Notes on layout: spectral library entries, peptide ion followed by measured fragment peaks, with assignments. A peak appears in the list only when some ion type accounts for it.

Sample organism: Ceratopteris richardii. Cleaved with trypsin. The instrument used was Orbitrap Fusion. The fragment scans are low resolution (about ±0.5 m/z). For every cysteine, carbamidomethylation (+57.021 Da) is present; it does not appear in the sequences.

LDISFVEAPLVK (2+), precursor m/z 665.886
(429.23 14)(b4) (456.29 70)(y4) (457.24 24)(y4 M+1) (527.34 51)(y5) (528.28 21)(y5 M+1) (552.02 30)(y10++) (558.26 23)(b5-H2O) (576.28 42)(b5)
(656.49 100)(y6) (755.44 96)(y7) (804.44 31)(b7) (875.42 63)(b8) (876.44 41)(b8 M+1) (902.51 40)(y8) (989.57 40)(y9) (1184.56 30)(b11)
Confidence in the match: 99%

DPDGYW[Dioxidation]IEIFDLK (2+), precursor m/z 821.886
(520.15 24)(a5) (522.34 34)(y4) (635.47 37)(y5) (755.64 22)(y12-H2O++) (764.47 94)(y6) (765.55 25)(y6 M+1) (766.26 39)(b6) (812.92 100)(precursor-H2O++)
(877.48 63)(y7) (879.25 52)(b7) (880.12 33)(b7 M+1) (1095.57 89)(y8) (1096.57 29)(y8 M+1) (1121.65 62)(b9) (1315.69 67)(y10) (1316.61 37)(y10 M+1)
(1383.60 40)(b11) (1430.74 30)(y11)
Confidence in the match: 90%